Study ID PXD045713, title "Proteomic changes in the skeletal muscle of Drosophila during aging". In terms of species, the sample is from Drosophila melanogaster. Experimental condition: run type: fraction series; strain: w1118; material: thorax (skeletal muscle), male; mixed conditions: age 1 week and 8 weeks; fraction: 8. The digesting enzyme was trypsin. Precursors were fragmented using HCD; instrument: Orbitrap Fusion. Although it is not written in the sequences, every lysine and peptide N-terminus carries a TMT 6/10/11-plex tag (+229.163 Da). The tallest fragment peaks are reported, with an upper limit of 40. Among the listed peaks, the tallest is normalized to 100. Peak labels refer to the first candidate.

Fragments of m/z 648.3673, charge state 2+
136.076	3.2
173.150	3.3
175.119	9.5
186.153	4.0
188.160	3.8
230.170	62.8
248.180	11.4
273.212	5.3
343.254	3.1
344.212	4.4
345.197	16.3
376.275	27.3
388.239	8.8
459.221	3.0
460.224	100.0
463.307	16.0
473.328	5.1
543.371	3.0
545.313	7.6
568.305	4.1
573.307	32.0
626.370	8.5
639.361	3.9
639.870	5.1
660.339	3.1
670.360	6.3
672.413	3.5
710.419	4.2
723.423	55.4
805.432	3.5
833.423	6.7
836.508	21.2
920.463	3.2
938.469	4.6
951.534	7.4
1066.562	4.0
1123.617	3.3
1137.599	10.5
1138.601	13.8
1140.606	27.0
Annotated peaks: Imm-Y 136.076, whole tag 230.170, b(1) 345.197, y(1) 376.275, b(2) 460.224, y(2) 473.328, a(3) 545.313, b(3) 573.307, precursor-H2O++ 639.361, b(4) 660.339, y(4) 723.423, y(5) 836.508, b(6) 920.463, y(6) 951.534
Ranked matches: {"DDLSYPK": "low, 50%", "DDSLYPK": "very low, 20%", "none of these": "very low, 30%"}
Two adjacent residues could be the other way round.